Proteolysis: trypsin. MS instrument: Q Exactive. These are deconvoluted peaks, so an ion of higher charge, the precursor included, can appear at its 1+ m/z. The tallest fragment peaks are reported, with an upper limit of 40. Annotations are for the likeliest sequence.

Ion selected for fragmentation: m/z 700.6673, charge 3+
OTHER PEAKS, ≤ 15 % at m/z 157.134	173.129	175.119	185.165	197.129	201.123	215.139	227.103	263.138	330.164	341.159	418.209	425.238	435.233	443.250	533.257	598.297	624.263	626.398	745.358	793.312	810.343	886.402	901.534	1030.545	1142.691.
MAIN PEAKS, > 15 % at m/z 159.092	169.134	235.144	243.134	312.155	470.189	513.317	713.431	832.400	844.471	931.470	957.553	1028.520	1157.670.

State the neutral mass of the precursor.
Applying (m/z − 1.00728) × 3 yields 2098.980 Da.

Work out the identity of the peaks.
* 175.119 = y(1) +R
* 435.233 = y(3) +PY
* 598.297 = y(4) +Y
* 745.358 = y(5) +F
* 832.400 = y(6) +S
* 931.470 = y(7) +V
* 1028.520 = y(8) +P
* 263.138 = b(2) +VY
* 886.402 = b(8)
* 418.209 = y(3)-NH3
* 235.144 = a(2)
* 169.134 = internal PV-CO
* 197.129 = internal PV
* 227.103 = internal PE
* 341.159 = internal PGW
* 470.189 = internal PEEN
* 624.263 = internal PEENPG
* 159.092 = W immonium

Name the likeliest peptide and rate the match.
VYPEENPGWPVSFYPYR
How sure: very strong, 99%
Other contenders: none close

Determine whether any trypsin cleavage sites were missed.
The peptide contains none.

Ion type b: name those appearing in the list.
b2 and b8.

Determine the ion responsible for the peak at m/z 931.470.
Peak at m/z 931.470, assigned y(7): the last 7 residues (VSFYPYR), charge 1+.

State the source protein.
Sodium/potassium-transporting ATPase subunit beta (NEMVEDRAFT_v1g237547, A7SVE8), residues 223 to 239.